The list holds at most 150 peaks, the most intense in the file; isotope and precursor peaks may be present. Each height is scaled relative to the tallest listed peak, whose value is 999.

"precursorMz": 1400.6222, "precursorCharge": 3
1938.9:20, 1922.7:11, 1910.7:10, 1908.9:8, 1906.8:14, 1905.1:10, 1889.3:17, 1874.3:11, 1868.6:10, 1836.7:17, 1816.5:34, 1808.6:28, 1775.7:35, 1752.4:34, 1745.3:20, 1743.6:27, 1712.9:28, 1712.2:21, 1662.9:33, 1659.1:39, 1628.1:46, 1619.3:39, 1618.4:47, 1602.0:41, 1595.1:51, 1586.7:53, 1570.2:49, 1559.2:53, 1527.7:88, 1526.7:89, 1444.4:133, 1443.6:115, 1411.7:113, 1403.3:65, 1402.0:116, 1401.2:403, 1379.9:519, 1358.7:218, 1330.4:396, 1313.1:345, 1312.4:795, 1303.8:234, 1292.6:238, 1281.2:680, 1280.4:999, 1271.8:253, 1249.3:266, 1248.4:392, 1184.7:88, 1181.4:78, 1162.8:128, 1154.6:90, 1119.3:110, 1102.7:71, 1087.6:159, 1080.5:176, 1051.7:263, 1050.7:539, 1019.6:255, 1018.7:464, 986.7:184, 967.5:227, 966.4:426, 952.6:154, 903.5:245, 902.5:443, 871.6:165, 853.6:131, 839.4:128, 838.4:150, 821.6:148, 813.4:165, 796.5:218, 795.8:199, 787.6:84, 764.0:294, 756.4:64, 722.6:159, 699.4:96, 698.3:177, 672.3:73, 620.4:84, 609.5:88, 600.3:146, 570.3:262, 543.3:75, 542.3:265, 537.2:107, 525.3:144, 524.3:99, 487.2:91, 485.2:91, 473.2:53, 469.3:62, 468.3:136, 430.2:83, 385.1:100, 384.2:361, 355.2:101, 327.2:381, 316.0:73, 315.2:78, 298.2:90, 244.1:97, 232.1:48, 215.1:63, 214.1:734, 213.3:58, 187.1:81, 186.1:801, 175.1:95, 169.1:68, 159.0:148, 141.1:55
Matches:
* NVLGWQDANSTEFDPTTSHPVVVDM(+15.99)PEHNPGQM(+31.99)GGTMR [fair, 70%]
* NVLGWQDANSTEFDPTTSHPVVVDM(+15.99)PEHNPGQMGGTM(+31.99)R [speculative, 20%]
The doubt is over which residue is modified.
Source protein: CTP synthase 1 (CTPS1, P17812)
Position in protein: 412-449
Taxon: Homo sapiens
Neutral mass: 4198.845 Da
Fragment annotation (best match):
- y(1), 175.1
- y(9), 966.4
- y(10), 1080.5
- y(11)^2, 609.5
- y(13), 1443.6
- y(13)^2, 722.6
- y(14)^2, 795.8
- y(15)^2, 853.6
- y(17)^2, 952.6
- y(19)^2, 1050.7
- y(20)^2, 1119.3
- y(21)^2, 1162.8
- y(24)^2, 1312.4
- y(29)^2, 1602.0
- y(30)^2, 1659.1
- b(2), 214.1
- b(3), 327.2
- b(4), 384.2
- b(5), 570.3
- b(6), 698.3
- b(7), 813.4
- b(16), 1775.7
- b(23)^2, 1248.4
- b(36)-18^2, 1938.9
- a(2), 186.1
- a(5), 542.3
- W immonium, 159.0
- b(4) iso1, 385.1
- b(6) iso1, 699.4
- y(9) iso1, 967.5

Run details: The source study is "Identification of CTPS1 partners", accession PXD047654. The analysed material came from Homo sapiens. Recorded for this sample: strain: HEK293T; material: cells; extract: GFP-Trap immunoprecipitate, on-bead tryptic digest. For digestion, trypsin was used. Measured on Orbitrap Fusion (HCD). Fragment masses are of low resolution, good to about 0.5 m/z.